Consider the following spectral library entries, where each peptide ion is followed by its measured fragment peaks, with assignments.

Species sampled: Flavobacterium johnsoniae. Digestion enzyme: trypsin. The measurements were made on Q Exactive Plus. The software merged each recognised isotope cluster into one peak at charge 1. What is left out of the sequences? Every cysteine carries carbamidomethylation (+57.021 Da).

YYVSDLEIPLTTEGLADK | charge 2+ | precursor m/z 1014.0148
• 139.693 → 2
• 167.988 → 2
• 190.623 → 2
• 299.140 → 22 a2
• 327.133 → 31 b2
• 333.180 → 3 y3
• 358.156 → 3
• 415.220 → 2 internal VSDL
• 426.200 → 5 b3
• 503.279 → 6 y5
• 544.263 → 3
• 707.323 → 6
• 733.375 → 5 y7
• 859.506 → 3
• 870.398 → 4 b7
• 1044.555 → 100 y10
• 1157.632 → 15 y11
• 1286.681 → 16 y12
• 1514.800 → 3 y14
• 1601.830 → 6 y15
• 1602.815 → 7
How sure: firm, 99%

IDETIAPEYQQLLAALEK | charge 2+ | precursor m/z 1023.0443
• 166.700 → 2
• 213.087 → 3
• 215.184 → 2
• 229.118 → 8 b2
• 297.182 → 2
• 326.169 → 5
• 328.113 → 9 internal DET-H2O
• 335.452 → 2
• 346.125 → 6 internal DET
• 358.161 → 3 b3
• 441.199 → 23 b4-H2O
• 451.190 → 3
• 459.209 → 16 b4
• 512.236 → 6
• 518.222 → 3 internal PEYQ
• 530.246 → 7
• 531.318 → 4 y5
• 554.281 → 5 b5-H2O
• 617.214 → 3
• 625.320 → 5 b6-H2O
• 644.396 → 3 y6
• 646.284 → 5 internal PEYQQ
• 701.885 → 7 y12++
• 757.486 → 3 y7
• 759.366 → 7 internal PEYQQL
• 885.544 → 3 y8
• 919.519 → 3
• 943.488 → 9
• 963.004 → 3
• 1014.521 → 7 parent-NH3++
• 1143.620 → 3
• 1176.656 → 3 y10
• 1402.753 → 100 y12
• 1473.786 → 32 y13
• 1621.492 → 4
How sure: firm, 99%

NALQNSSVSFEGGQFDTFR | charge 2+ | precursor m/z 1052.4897
• 158.091 → 17 a2
• 171.098 → 9
• 186.087 → 24 b2
• 199.720 → 10
• 214.071 → 11
• 253.028 → 11
• 264.264 → 11
• 295.811 → 10
• 299.171 → 32 b3
• 423.233 → 16 y3
• 538.268 → 20 y4
• 625.992 → 11
• 927.426 → 67 y8
• 1054.613 → 12
• 1056.473 → 23 y9
• 1058.480 → 13
• 1203.532 → 49 y10
• 1290.569 → 100 y11
• 1391.688 → 13
• 1476.664 → 26 y13
• 1563.702 → 16 y14
• 1564.717 → 26 y14 isotope
• 1677.739 → 19 y15
• 1678.756 → 62
• 2094.878 → 12
How sure: firm, 99%

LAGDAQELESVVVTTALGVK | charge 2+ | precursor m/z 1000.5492
• 163.264 → 5
• 183.148 → 10
• 185.128 → 21 b2
• 200.102 → 9 internal AQ
• 244.092 → 24 internal AGD
• 260.195 → 6
• 303.202 → 23 y3
• 315.130 → 21 internal DAQ
• 357.175 → 24 b4
• 372.151 → 8 internal GDAQ
• 399.642 → 6
• 400.220 → 18 a5
• 428.214 → 25 b5
• 453.913 → 6
• 468.207 → 10
• 484.163 → 6
• 487.319 → 7 y5
• 539.243 → 9 b6-NH3
• 556.276 → 15 b6
• 566.218 → 7
• 588.370 → 17 y6
• 668.288 → 8 b7-NH3
• 685.312 → 31 b7
• 689.414 → 39 y7
• 788.486 → 40 y8
• 798.393 → 9 b8
• 887.553 → 91 y9
• 986.618 → 15 y10
• 1055.585 → 10
• 1073.651 → 100 y11
• 1202.696 → 87 y12
• 1315.778 → 67 y13
• 1444.812 → 78 y14
• 1555.844 → 9 y15-NH3
• 1572.855 → 17 y15
How sure: firm, 99%